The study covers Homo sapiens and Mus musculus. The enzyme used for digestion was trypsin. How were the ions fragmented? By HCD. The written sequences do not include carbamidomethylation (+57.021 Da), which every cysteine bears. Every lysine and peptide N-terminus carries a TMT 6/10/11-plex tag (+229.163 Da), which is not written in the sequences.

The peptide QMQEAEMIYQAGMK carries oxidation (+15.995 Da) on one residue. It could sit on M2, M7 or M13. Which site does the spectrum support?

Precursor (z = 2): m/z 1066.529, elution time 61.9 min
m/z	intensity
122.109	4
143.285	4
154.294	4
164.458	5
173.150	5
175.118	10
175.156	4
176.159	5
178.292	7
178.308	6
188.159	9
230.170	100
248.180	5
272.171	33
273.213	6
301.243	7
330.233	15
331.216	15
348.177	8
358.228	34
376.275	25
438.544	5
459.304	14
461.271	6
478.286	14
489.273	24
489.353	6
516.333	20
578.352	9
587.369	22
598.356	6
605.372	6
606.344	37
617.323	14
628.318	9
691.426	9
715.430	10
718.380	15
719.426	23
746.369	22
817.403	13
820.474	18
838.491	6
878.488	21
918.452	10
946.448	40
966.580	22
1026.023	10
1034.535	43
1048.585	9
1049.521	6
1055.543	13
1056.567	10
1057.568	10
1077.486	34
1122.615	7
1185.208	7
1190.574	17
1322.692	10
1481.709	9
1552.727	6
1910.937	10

The site that agrees with b7 at 1077.486, b8 at 1190.574 and b10 at 1481.709 is M13 and not M7. Localization to M13 is in line with b2 at 489.273, b6 at 946.448 and b7 at 1077.486; localization to M2 is not. The modified residue is M13: QMQEAEMIYQAGM[Oxidation]K.

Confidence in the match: 99%
Ions assigned: 230.170 -> whole tag; 330.233 -> a1; 358.228 -> b1; 376.275 -> y1; 461.271 -> a2; 489.273 -> b2; 516.333 -> y3-CH4SO; 587.369 -> y4-CH4SO; 617.323 -> b3; 715.430 -> y5-CH4SO; 746.369 -> b4; 817.403 -> b5; 878.488 -> y6-CH4SO; 918.452 -> a6; 946.448 -> b6; 1034.535 -> p-CH4SO^2; 1077.486 -> b7; 1122.615 -> y8-CH4SO; 1190.574 -> b8; 1322.692 -> y10-CH4SO; 1481.709 -> b10; 1552.727 -> b11